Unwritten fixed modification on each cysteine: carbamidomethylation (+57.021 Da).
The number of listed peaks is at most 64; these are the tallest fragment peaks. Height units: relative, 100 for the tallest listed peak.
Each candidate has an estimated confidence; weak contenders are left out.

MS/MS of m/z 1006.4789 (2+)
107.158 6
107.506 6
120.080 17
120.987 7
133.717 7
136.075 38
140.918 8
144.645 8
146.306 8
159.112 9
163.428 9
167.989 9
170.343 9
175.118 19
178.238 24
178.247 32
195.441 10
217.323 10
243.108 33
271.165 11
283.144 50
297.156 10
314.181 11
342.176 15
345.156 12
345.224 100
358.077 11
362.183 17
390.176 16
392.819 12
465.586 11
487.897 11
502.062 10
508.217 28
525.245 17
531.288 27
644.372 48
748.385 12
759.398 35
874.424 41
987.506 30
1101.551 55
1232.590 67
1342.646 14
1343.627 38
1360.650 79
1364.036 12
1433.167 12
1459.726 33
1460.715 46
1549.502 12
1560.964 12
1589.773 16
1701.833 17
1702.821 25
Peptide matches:
* YFGGGAVQMNIDDLADGIR (99%)
Modified residues: none
Elemental formula: C87H134N24O29S
Calculated monoisotopic mass: 2010.9469 Da
Mass error: -1.8 ppm
Measured neutral mass: 2010.943 Da
Fragment annotation: 120.08 [imm. F]; 136.08 [imm. Y]; 175.12 [y1+]; 243.11 [internal GGGA]; 283.14 [a2+]; 345.22 [y3+]; 531.29 [y5+]; 644.37 [y6+]; 759.40 [y7+]; 874.42 [y8+]; 987.51 [y9+]; 1101.55 [y10+]; 1232.59 [y11+]; 1342.65 [y12-H2O+]; 1343.63 [y12-NH3+]; 1360.65 [y12+]; 1459.73 [y13+]; 1701.83 [y17+]

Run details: Sample from Prevotella intermedia ATCC 25611 = DSM 20706. Sample details: strain: ATCC 25611; medium: brain-heart infusion and tryptic soy broth with hemin, vitamin K and cysteine; time: 24 h growth. Protease used: trypsin. The spectra come from Orbitrap Fusion Lumos, and fragmentation was by HCD.